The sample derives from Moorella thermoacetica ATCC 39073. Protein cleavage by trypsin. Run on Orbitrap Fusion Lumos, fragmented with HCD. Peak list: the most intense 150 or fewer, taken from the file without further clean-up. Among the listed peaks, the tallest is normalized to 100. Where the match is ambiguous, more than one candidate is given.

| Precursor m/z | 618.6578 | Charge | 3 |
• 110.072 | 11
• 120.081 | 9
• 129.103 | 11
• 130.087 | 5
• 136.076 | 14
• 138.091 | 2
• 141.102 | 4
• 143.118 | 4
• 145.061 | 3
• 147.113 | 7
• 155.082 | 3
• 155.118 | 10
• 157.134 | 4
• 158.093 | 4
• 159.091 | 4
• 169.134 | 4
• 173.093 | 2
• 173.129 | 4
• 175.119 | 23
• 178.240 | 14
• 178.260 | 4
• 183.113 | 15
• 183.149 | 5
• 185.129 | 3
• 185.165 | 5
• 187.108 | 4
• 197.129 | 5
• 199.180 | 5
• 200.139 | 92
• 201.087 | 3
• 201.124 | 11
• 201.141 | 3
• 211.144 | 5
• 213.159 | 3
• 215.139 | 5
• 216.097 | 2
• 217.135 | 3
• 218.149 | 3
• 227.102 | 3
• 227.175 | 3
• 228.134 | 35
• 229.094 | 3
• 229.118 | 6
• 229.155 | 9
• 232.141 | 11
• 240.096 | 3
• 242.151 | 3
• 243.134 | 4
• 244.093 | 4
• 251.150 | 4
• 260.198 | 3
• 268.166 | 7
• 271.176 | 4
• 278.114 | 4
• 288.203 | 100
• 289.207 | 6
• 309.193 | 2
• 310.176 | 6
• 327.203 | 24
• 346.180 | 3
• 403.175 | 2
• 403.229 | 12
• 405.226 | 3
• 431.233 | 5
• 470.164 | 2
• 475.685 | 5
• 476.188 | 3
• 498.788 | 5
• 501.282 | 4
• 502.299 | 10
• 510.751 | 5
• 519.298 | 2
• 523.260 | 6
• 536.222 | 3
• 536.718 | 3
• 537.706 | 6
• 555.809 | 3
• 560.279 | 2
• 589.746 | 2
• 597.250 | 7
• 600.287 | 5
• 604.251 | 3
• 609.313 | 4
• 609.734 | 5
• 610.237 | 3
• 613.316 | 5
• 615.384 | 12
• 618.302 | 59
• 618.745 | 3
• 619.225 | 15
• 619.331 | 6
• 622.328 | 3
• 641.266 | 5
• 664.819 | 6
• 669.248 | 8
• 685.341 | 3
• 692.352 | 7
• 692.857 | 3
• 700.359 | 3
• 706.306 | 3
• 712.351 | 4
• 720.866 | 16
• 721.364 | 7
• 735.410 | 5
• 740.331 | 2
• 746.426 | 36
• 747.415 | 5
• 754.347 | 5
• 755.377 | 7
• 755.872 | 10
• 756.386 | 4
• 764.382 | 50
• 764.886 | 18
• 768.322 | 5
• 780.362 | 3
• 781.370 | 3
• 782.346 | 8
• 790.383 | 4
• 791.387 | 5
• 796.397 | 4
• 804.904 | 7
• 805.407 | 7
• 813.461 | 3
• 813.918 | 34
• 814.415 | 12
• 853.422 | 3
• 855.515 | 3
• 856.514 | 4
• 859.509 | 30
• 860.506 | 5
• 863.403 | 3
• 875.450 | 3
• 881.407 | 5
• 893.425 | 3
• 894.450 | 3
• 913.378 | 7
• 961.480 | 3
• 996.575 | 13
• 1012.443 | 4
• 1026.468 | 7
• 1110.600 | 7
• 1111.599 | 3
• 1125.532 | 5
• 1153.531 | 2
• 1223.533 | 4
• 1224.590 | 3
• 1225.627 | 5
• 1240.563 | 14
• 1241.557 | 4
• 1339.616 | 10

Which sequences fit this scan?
{"NLVSGGTDNHLMLVDLR": 0.99}

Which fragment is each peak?
288.203 y2
200.139 a2
764.382 y14++
746.426 y6
228.134 b2
813.918 y15++
859.509 y7
327.203 b3
175.119 y1
764.886 y14++ isotope
720.866 y13++
996.575 y8
615.384 y5
403.229 y3
814.415 y15++ isotope
201.124 int. DL-CO
110.072 Imm-H
755.872 y14-NH3++
502.299 y4
721.364 y13++ isotope
755.377 y14-H2O++
805.407 y15-H2O++ isotope
804.904 y15-H2O++
692.352 y12++
1110.600 y9
310.176 b3-NH3
229.118 int. DL
289.207 y2 isotope
185.165 int. LV-CO
498.788 y8++
613.316 y10++
1225.627 y10
860.506 y7 isotope
271.176 y2-NH3
251.150 int. HL
158.093 y1-NH3
712.351 y13-NH3++
187.108 int. VS
692.857 y12++ isotope
555.809 y9++
213.159 int. LV
201.141 a2 isotope
1111.599 y9 isotope
145.061 int. SG
216.097 int. GGT
309.193 b3-H2O

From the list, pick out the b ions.
b2 and b3.